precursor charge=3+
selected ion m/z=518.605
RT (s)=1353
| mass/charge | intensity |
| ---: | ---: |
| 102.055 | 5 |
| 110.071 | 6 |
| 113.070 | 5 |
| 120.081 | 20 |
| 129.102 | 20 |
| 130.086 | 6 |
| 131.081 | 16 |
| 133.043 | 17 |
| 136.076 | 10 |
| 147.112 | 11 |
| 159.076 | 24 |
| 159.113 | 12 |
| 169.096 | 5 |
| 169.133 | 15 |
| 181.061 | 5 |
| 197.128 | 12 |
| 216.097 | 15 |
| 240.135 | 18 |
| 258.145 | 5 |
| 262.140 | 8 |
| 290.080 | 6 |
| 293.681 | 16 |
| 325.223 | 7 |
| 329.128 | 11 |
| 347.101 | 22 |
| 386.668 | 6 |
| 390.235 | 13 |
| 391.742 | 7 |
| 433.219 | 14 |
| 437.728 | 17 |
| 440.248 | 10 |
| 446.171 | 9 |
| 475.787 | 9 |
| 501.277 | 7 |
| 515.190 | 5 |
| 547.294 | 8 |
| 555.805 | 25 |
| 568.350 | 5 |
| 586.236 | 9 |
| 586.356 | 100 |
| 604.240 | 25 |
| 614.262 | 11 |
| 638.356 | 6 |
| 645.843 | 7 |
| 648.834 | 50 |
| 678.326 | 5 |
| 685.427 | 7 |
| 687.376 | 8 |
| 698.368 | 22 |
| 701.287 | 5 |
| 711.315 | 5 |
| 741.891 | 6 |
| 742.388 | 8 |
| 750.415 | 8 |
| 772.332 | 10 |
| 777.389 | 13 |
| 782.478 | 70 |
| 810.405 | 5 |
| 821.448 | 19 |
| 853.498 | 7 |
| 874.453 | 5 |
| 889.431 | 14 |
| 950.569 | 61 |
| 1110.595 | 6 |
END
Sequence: ASVGEC(cam)PAPVPVKDK (firm)
Modified residues: carbamidomethylation on C6; Explained intensity: 74%
What each peak is:
147.112	y1
262.140	y2
390.235	y3
586.356	y5
293.681	y5^2
685.427	y6
782.478	y7
391.742	y7^2
950.569	y9
475.787	y9^2
1110.595	y10
555.805	y10^2
648.834	y12^2
698.368	y13^2
741.891	y14^2
159.076	b2
258.145	b3
604.240	b6
701.287	b7
772.332	b8
129.102	y1-18
130.086	y1-17
568.350	y5-18
547.294	y10-17^2
240.135	b3-18
131.081	a2
169.096	internal PA
169.133	internal PV-28
197.128	internal PV
290.080	internal EC(cam)
325.223	internal PVK
329.128	internal C(cam)PA
347.101	internal GEC(cam)
440.248	internal PVKD
446.171	internal VGEC(cam)
102.055	immonium E
133.043	immonium C(cam)
742.388	y14^2 M+1

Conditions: The sample: run type: standard. The experiment used HCD for fragmentation. Source: synthetic peptides.